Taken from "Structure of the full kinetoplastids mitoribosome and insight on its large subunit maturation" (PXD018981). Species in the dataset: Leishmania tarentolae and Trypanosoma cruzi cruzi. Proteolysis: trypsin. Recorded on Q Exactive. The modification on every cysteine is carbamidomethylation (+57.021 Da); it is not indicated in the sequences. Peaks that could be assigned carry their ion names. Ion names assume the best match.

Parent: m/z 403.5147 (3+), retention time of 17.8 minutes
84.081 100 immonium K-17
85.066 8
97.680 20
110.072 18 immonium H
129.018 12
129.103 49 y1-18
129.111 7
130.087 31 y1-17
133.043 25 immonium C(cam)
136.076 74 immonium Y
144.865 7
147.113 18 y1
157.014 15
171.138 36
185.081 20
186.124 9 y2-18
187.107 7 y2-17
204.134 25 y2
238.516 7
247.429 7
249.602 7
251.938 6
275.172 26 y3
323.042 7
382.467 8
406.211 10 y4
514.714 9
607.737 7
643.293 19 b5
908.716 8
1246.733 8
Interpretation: YARDHCMAGK
Conf.: 99%
Chemical formula: C49H77N17O15S2; Calculated mass: 1207.5226 Da; Intensity explained: 67%; Cleavages seen: 5 of 9; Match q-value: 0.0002; Taxon: Leishmania tarentolae; Neutral mass: 1207.522 Da; Stretches of unproven order: Y1-H5